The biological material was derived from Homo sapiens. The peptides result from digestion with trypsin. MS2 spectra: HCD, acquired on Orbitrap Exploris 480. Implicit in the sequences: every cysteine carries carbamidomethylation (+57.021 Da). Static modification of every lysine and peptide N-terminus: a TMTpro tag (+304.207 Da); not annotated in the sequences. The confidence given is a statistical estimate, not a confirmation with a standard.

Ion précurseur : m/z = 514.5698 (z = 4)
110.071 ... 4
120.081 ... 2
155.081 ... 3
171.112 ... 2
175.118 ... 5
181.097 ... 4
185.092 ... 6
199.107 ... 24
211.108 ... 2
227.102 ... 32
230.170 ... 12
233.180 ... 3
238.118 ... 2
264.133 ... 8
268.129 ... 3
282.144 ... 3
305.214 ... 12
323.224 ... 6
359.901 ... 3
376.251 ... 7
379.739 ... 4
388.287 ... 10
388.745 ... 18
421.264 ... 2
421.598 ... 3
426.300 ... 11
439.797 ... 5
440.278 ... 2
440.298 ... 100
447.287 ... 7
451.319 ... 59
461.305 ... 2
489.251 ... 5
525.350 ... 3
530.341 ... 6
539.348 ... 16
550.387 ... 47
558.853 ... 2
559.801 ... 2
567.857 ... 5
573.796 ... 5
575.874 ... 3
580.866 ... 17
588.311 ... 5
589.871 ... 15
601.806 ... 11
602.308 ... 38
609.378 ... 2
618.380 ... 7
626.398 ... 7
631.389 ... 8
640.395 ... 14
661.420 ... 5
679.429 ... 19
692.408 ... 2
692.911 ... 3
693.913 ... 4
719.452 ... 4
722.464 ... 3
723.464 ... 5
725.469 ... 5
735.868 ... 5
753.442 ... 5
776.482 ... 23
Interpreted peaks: 451.319 is y1 +K; 550.387 is y2 +V; 679.429 is y3 +E; 776.482 is y4 +P; 388.745 is y4++; 376.251 is b1 +A; 447.287 is b2 +A; 440.298 is b3++ +K; 539.348 is b5++ +PT; 589.871 is b6++ +T; 640.395 is b7++ +T; 753.442 is b9++ +PE; 661.420 is y3-H2O; 379.739 is y4-H2O++; 530.341 is b5-H2O++; 580.866 is b6-H2O++; 631.389 is b7-H2O++; 171.112 is int(PT-CO); 181.097 is int(PT-H2O); 199.107 is int(PT); 227.102 is int(PE); 305.214 is intact tag
Possible peptides:
#1 AAKPTTTPEVK [99%]
Molecular formula: C74[13C]21H162N16[15N]6O26; Calculated monoisotopic mass: 2054.2557 Da; Mass error: -2.7 ppm; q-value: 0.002; Observed mass: 2054.250 Da; Order not fixed by the main ion series: P4-T5